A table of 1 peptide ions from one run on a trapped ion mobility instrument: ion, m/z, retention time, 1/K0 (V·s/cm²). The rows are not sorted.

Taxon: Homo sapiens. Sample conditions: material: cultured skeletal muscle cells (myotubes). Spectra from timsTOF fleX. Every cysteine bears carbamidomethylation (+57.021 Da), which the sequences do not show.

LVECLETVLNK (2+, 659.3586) RT 31.7 min; 1/K0 = 0.877